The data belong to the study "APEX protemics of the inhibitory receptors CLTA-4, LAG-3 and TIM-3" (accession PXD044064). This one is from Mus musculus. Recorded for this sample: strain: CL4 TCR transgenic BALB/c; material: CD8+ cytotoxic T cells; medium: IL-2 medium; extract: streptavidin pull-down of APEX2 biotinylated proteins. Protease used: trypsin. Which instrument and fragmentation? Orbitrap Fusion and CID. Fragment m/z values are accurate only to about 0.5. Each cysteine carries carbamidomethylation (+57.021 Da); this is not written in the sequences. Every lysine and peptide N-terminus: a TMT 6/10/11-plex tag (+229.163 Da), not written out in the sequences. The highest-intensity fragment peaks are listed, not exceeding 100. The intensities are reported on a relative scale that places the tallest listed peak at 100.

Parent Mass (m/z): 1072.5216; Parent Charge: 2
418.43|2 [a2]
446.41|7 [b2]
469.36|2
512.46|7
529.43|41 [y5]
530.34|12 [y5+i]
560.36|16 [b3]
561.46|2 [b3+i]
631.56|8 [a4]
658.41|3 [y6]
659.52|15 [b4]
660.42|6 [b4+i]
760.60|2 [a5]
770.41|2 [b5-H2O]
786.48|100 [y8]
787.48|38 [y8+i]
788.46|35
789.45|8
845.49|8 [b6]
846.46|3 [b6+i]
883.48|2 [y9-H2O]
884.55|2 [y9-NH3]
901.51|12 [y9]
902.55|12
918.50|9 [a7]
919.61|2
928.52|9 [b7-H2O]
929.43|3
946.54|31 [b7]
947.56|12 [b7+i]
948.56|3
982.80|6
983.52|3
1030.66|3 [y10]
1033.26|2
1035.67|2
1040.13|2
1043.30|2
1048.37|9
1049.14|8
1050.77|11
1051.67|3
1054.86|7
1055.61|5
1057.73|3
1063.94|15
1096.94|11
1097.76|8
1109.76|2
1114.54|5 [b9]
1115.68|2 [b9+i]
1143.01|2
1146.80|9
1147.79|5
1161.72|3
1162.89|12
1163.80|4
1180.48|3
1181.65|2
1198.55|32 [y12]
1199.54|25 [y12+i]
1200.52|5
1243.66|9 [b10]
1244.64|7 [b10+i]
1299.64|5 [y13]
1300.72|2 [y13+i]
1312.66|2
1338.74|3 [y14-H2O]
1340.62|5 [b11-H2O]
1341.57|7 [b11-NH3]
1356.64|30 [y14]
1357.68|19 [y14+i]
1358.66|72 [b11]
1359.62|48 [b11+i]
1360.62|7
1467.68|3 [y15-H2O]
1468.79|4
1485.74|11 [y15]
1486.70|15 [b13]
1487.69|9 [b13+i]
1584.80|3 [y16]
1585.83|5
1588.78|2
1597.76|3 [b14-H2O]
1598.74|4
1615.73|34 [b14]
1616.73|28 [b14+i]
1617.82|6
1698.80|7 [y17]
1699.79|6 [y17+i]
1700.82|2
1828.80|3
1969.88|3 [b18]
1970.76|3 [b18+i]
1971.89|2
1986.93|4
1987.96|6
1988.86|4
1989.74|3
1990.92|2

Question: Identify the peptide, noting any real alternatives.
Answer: SENVEGTPAEDGAEPGSLR (0.99)

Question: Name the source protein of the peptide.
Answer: DNA topoisomerase 2-alpha (Top2a, Q01320), residues 1239 to 1257.